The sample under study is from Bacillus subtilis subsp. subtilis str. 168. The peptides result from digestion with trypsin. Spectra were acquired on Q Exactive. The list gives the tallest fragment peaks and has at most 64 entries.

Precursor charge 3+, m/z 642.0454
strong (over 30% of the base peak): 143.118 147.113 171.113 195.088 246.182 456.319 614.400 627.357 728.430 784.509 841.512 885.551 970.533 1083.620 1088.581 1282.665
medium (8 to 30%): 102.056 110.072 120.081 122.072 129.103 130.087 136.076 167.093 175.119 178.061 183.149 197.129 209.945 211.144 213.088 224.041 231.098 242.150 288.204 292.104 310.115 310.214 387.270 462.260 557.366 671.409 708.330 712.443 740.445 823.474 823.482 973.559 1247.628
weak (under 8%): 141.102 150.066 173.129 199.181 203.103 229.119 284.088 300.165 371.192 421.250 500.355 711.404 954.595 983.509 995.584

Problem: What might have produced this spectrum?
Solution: VRVANSITELIGNTPIVK
Conf.: very strong, 99%
Alternative assignments: -

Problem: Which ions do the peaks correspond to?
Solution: 728.430 y_7, 970.533 b_9, 456.319 y_4, 841.512 y_8, 147.113 y_1, 1083.620 b_10, 246.182 y_2, 627.357 b_6, 129.103 y_1-H2O, 740.445 b_7, 130.087 y_1-NH3, 102.056 imm(E), 823.482 b_8-H2O, 712.443 a_7, 310.214 int(PIV), 671.409 y_6, 557.366 y_5, 954.595 y_9, 421.250 b_8 2+, 711.404 y_7-NH3

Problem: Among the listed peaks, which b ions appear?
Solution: b6, b7, b8, b9 and b10.